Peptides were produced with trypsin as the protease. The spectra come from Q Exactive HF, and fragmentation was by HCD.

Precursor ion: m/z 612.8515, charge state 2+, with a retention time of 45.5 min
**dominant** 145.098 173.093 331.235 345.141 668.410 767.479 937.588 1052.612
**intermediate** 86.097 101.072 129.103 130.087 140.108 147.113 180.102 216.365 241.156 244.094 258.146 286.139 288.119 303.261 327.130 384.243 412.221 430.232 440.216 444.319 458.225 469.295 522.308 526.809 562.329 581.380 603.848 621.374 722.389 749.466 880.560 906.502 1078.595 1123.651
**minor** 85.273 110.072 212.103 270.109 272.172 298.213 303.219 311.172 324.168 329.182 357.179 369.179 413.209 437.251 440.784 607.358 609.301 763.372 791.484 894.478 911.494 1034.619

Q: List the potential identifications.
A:
#1 TADGIVSHLK(+56.03)K (confidence 90%)

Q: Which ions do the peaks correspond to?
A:
y1 147.113
y2 331.235
y3 444.319
y4 581.380
y5 668.410
y6 767.479
y6^2 384.243
y7 880.560
y7^2 440.784
y8 937.588
y8^2 469.295
y9 1052.612
y9^2 526.809
y10 1123.651
y10^2 562.329
b2 173.093
b3 288.119
b4 345.141
b5 458.225
b9 894.478
b10 1078.595
y1-H2O 129.103
y1-NH3 130.087
y6-H2O 749.466
b3-H2O 270.109
b4-H2O 327.130
b5-H2O 440.216
b8-H2O 763.372
a2 145.098
a5 430.232
precursor-H2O^2 603.848
internal ADG 244.094
internal DGI 286.139
internal LK(+56.03) 298.213
internal VSH 324.168
internal ADGI 357.179
internal IVSH 437.251
internal SHLK(+56.03) 522.308
imm L/I 86.097
imm H 110.072

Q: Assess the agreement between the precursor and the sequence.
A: Computed m/z 612.8510, giving +0.9 ppm error.

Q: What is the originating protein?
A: Protein disulfide-isomerase A3 (PDIA3, P30101), residues 120 to 130.